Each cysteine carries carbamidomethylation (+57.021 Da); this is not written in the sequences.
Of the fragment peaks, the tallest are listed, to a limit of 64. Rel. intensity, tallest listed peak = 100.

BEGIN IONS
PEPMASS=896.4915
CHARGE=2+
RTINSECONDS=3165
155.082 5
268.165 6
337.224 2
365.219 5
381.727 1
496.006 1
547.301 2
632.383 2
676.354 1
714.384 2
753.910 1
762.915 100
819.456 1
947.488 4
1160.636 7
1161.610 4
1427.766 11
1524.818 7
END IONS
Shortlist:
* PGLPPGINVASLEWVSR	90%
PTMs: none
Molecular formula: C82H130N22O23
Matched intensity: 91%
Bonds covered: 6 of 16
Precursor neutral mass: 1790.968 Da
Interpreted peaks: b2 = 155.08; b3 = 268.17; a4 = 337.22; b4 = 365.22; y4 = 547.30; b7 = 632.38; y13^2+ = 714.38; y14-H2O^2+ = 753.91; y14^2+ = 762.92; y15^2+ = 819.46; y8 = 947.49; y13 = 1427.77; y14 = 1524.82

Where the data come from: Sample origin: Homo sapiens. Peptides were produced with trypsin as the protease. MS/MS fragmentation: HCD.